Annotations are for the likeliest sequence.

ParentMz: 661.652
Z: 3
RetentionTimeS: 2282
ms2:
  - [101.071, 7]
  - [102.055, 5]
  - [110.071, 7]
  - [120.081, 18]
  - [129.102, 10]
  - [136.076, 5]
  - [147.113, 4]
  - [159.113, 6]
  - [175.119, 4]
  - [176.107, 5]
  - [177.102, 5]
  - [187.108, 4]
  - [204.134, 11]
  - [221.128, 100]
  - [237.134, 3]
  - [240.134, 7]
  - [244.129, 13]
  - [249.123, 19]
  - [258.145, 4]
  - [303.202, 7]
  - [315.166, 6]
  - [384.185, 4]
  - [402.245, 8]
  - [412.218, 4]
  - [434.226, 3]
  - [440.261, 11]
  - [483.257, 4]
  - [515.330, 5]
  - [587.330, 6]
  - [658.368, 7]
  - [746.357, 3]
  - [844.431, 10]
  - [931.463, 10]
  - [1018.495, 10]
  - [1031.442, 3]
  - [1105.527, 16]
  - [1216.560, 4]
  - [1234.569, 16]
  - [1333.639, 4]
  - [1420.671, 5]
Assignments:
221.13 → a2
249.12 → b2
120.08 → F immonium
1105.53 → y11
1234.57 → y12
244.13 → int(SGV)
440.26 → y4
204.13 → y2
931.46 → y9
129.10 → y1-H2O
844.43 → y8
1018.50 → y10
303.20 → y3
658.37 → y6
240.13 → int(VAS-H2O)
110.07 → H immonium
315.17 → int(SGVA)
587.33 → y5
102.06 → E immonium
1420.67 → y14
1216.56 → y12-H2O
258.15 → int(VAS)
147.11 → y1
187.11 → y2-NH3
1333.64 → y13
746.36 → y15++
237.13 → int(HV)
Shortlist: {"TFSGVASVESSSGEAFHVGK": "99%"}
Molecular formula: C86H131N23O31; Matched intensity: 84%; Protein match: Alpha-2-HS-glycoprotein (AHSG, P12763); Cleavage: one end was not made by the enzyme; Order taken from the database: T1-F2, S3-V5, G13-E14

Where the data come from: The study covers Homo sapiens and Mycobacterium tuberculosis H37Rv. Sample details: material: exhaled breath condensate; extract: total protein, trypsin digest. Proteins were cut into peptides with trypsin. Instrument | Q Exactive HF-X.